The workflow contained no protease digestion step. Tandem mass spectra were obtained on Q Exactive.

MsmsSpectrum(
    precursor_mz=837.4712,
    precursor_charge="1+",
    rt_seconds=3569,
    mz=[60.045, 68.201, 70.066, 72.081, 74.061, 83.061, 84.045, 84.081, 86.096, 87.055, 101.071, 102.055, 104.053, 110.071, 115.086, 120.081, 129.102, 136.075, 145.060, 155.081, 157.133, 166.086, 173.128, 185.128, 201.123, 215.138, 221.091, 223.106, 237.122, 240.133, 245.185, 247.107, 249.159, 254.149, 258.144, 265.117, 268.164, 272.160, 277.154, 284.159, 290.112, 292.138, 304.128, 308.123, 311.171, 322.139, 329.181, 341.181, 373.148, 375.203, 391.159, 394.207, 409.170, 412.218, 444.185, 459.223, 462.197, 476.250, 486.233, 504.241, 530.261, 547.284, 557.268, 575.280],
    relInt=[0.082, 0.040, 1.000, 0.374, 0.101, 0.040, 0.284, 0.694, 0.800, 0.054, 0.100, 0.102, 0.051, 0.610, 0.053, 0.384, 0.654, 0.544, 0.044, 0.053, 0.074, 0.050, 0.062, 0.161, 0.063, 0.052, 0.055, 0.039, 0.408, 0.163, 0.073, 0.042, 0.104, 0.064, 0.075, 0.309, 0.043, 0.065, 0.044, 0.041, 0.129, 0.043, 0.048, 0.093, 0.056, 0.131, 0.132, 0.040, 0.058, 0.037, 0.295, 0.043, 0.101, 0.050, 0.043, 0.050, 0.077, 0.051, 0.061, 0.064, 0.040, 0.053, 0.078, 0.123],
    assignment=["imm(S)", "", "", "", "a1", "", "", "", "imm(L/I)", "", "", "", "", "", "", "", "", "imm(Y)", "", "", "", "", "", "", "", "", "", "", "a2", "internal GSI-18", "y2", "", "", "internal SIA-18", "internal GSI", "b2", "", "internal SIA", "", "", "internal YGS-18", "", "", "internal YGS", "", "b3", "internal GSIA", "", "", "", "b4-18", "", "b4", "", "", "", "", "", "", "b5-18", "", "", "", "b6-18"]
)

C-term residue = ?
Leucine or isoleucine, L/I.

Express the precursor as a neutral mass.
836.464 Da = 1 × (m/z − 1.00728).

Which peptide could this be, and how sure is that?
TYGSIALI (confidence 98%)

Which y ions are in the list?
y2.

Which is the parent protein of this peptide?
ATP synthase F(0) complex subunit k, mitochondrial (ATP5MK, Q96IX5), residues 34 to 41.